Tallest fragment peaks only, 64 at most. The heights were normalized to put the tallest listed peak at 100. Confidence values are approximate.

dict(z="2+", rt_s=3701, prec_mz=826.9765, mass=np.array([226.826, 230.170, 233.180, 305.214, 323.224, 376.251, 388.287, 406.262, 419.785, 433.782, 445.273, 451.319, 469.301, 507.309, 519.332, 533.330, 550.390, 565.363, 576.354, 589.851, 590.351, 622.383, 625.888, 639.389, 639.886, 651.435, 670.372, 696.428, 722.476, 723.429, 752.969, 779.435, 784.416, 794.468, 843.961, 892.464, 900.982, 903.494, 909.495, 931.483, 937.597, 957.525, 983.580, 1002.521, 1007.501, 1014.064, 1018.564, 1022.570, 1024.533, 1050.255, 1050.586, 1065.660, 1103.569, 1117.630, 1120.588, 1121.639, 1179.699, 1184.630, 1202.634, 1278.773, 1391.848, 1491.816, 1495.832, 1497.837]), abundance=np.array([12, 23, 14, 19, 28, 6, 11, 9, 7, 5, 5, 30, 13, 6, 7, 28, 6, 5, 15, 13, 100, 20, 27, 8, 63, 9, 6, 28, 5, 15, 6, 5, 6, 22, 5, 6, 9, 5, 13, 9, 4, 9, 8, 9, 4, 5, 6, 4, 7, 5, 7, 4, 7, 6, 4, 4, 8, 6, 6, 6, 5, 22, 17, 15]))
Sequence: (+304.21)-TTYGGFATVK(+304.21)
Chance of being right: 99%
PTMs: a TMTpro tag on the N-terminus and a TMTpro tag on K10
Error: -2.8 ppm
Bond coverage: 8 of 9
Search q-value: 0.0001
Precursor neutral mass: 1651.938 Da
Order taken from the database: none
Peak identities: {"intact tag": 305.214, "b1": 406.262, "y1": 451.319, "b2": 507.309, "y2": 550.390, "y3": 651.435, "b3": 670.372, "y4": 722.476, "b5": 784.416, "a6": 903.494, "b6": 931.483, "y7": 983.580, "b7": 1002.521, "b8": 1103.569, "b9-18": 1184.630, "b9": 1202.634}

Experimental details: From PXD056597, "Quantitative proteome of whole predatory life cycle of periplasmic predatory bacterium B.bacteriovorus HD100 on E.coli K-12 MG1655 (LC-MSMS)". Sample source (organism): Bdellovibrio bacteriovorus HD100. Proteins were cut into peptides with trypsin. The mass spectrometer was Orbitrap Fusion Lumos.